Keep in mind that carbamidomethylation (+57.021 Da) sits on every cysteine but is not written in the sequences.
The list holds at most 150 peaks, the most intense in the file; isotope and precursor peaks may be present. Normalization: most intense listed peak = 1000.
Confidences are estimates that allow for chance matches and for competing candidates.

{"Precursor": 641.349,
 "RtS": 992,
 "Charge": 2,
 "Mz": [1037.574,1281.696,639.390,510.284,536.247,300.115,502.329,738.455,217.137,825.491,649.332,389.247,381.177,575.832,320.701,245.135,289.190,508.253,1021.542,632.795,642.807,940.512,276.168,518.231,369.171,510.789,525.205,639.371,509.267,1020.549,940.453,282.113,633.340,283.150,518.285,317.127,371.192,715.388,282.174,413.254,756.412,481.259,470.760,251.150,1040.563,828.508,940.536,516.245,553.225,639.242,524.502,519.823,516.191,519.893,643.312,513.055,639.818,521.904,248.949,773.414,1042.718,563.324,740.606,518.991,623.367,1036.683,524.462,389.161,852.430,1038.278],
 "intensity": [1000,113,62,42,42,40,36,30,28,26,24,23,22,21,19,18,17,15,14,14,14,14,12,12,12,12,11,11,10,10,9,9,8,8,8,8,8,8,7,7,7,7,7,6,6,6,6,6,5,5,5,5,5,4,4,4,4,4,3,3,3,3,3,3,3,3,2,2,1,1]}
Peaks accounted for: 1037.574 y9 | 1281.696 prec | 639.390 y5 | 510.284 y9-H2O²⁺ | 536.247 int PDSVH | 502.329 y4 | 738.455 y6 | 217.137 a2 | 825.491 y7 | 389.247 y3 | 575.832 y10²⁺ | 245.135 b2 | 940.512 y8 | 276.168 y2 | 510.789 y9-H2O²⁺ M+1 | 1020.549 y9-NH3 | 413.254 y7²⁺ | 470.760 y8²⁺ | 251.150 int HL
Peptide call: MIPDSVHLLTR (prob. 99%)
Modified residues: none; Elemental formula: C56H96N16O16S; Bond coverage: 9 of 10; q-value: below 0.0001; Stretches of unproven order: T10-R11

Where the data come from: Sample from Akkermansia muciniphila ATCC BAA-835. Sample details: strain: ATCC BAA-835; treatment: monoculture; medium: BHI base medium; material: cell pellet; time: 24 h. The digesting enzyme was trypsin. Recorded on timsTOF Pro.